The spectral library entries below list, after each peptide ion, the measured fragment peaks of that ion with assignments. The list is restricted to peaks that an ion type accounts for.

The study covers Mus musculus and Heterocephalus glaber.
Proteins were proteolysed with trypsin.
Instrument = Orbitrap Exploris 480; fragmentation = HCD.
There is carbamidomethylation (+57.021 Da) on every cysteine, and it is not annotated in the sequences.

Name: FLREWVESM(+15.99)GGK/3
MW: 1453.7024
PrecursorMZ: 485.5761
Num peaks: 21
120.081 89 immonium F
129.103 48 y1-18
130.086 16 y1-17
159.092 16 immonium W
233.166 20 a2
261.156 38 b2
366.695 21 b5^2+
472.231 15 b7-17^2+
495.222 57 y5
546.305 34 b4
560.268 53 y6-64
585.314 19 LREW internal
606.254 19 y6-18
622.325 20 y11-64^2+
624.264 82 y6
654.319 18 y11^2+
659.337 15 y7-64
704.387 52 a5
732.382 100 b5
803.451 25 a6
831.454 24 b6
Assignment confidence: secure

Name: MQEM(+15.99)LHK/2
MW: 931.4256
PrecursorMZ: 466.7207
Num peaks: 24
110.071 100 immonium H
129.103 52 y1-18
130.087 31 y1-17
147.113 53 y1
243.081 39 b2-17
251.151 22 LH internal
260.107 49 b2
266.161 25 y2-18
284.173 57 y2
389.152 16 b3
392.191 22 y6-18^2+
392.689 59 y6-17^2+
397.253 22 y3
434.720 24 precursor-64^2+
480.294 25 y4-64
527.228 20 EM(+15.99)LH internal
536.180 17 b4
544.294 18 y4
609.338 85 y5-64
655.319 39 y5-18
673.334 90 y5
737.398 46 y6-64
784.370 65 y6-17
801.395 61 y6
Assignment confidence: secure

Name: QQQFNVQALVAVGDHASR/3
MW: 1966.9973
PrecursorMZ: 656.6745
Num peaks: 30
120.081 15 immonium F
175.119 10 y1
228.134 7 VQ internal
239.114 6 b2-18
240.098 23 b2-17
257.125 13 b2
262.118 8 FN internal
321.651 8 y6^2+
368.156 27 b3-17
371.189 11 y7^2+
406.702 11 y8^2+
470.249 40 y4
585.275 8 y5
603.821 7 y12-17^2+
628.279 12 b5-18
629.272 10 b5-17
642.296 65 y6
646.296 13 b5
727.353 10 b6-18
728.337 16 b6-17
741.364 44 y7
812.401 100 y8
855.405 7 b7-18
911.471 60 y9
926.447 16 b8-18
944.464 8 b8
1024.559 24 y10
1039.542 8 b9-18
1095.597 26 y11
1223.645 11 y12
Assignment confidence: secure

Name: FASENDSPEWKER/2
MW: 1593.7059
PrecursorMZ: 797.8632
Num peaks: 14
120.081 69 immonium F
191.119 71 a2
217.082 25 SE internal
219.113 52 b2
288.134 27 b3-18
432.262 31 y3
618.340 36 y4
688.810 37 y11^2+
724.331 35 y12^2+
844.433 95 y6
931.469 100 y7
1046.492 55 y8
1160.533 59 y9
1376.597 39 y11
Assignment confidence: secure